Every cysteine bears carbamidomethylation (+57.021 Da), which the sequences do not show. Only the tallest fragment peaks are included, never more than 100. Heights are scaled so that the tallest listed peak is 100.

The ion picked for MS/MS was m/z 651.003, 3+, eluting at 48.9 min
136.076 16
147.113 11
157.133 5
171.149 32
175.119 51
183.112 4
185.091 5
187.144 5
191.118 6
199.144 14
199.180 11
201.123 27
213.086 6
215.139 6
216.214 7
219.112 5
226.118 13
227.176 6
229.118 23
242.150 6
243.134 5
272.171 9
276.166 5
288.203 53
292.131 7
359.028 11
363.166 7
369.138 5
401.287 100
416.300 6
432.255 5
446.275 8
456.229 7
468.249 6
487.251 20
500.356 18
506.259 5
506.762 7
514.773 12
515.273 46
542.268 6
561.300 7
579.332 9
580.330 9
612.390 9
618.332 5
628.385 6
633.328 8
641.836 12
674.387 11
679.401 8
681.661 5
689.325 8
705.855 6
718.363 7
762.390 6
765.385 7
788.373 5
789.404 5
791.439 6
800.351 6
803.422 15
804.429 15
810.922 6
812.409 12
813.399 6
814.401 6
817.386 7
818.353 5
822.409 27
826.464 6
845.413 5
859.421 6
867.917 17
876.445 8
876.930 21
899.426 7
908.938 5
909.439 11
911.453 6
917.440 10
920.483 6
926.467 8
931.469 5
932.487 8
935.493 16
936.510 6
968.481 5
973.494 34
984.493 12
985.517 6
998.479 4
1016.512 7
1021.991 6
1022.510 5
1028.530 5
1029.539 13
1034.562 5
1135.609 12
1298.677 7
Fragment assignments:
- y1, 175.12
- y3, 432.26
- y4, 579.33
- y6, 765.39
- y7, 822.41
- y8, 935.49
- y8^2+, 468.25
- y9, 1034.56
- y10, 1135.61
- y11, 1298.68
- y12^2+, 718.36
- y14^2+, 812.41
- y15^2+, 876.93
- y16^2+, 926.47
- b2, 199.14
- b8, 917.44
- b9, 1016.51
- y5-NH3, 633.33
- y15-H2O^2+, 867.92
- b8-H2O, 899.43
- b9-H2O, 998.48
- a2, 171.15
- immonium Y, 136.08
Hits: {"VVETSHYTVLGDAFKER": 0.99}
Modified residues: none; Calculated monoisotopic mass: 1949.9847 Da; Backbone bonds with an ion: 13 of 16; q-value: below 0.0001; Protein match: Antiviral innate immune response receptor RIG-I (Rigi, Q6Q899); Observed mass: 1949.987 Da; Order not shown by the fragments: T4-S5, D12-A13, K15-E16

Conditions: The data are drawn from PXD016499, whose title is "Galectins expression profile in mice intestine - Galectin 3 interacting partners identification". The specimen is from Mus musculus. Sample conditions: strain: C57BL/6; material: jejunum enterocytes. Proteolytic enzyme: trypsin. Fragmentation was carried out by HCD.